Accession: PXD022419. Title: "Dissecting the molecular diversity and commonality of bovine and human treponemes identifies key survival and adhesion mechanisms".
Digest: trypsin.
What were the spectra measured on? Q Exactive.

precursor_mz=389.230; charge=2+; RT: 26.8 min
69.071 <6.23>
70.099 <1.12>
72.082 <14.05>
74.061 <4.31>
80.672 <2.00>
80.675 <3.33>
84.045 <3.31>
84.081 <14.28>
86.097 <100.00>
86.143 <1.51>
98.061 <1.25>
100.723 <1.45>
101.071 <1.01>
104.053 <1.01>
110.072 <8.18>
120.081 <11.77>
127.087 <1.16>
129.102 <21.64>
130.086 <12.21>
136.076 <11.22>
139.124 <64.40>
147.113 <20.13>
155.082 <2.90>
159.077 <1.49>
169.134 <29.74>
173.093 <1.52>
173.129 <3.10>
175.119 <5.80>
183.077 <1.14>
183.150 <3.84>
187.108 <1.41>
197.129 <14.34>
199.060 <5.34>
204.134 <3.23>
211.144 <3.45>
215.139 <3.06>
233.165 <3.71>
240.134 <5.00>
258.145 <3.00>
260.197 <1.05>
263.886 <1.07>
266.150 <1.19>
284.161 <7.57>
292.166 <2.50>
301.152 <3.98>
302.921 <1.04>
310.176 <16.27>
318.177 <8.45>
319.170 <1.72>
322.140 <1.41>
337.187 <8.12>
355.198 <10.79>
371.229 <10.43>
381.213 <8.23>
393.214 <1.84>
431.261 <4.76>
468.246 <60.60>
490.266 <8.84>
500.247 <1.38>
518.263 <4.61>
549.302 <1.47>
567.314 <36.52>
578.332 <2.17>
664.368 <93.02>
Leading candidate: IPVSAYK
Assignment confidence: secure, 99%
Mods: none | Chemical formula: C37H60N8O10 | Share of listed intensity explained: 72% | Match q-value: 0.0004 | Precursor neutral mass: 776.445 Da | Order not shown by the fragments: none
Peak annotations: {"147.113": "y1", "310.176": "y2", "381.213": "y3", "468.246": "y4", "567.314": "y5", "284.161": "y5^2", "664.368": "y6", "211.144": "b2", "129.102": "y1-H2O", "130.086": "y1-NH3", "292.166": "y2-H2O", "549.302": "y5-H2O", "183.150": "a2", "159.077": "SA internal", "169.134": "PV-CO internal", "187.108": "VS internal", "197.129": "PV internal", "240.134": "VSA-H2O internal", "258.145": "VSA internal", "322.140": "SAY internal", "355.198": "PVSA internal", "518.263": "PVSAY internal", "72.082": "V immonium", "84.081": "K-NH3 immonium", "86.097": "L/I immonium", "136.076": "Y immonium"}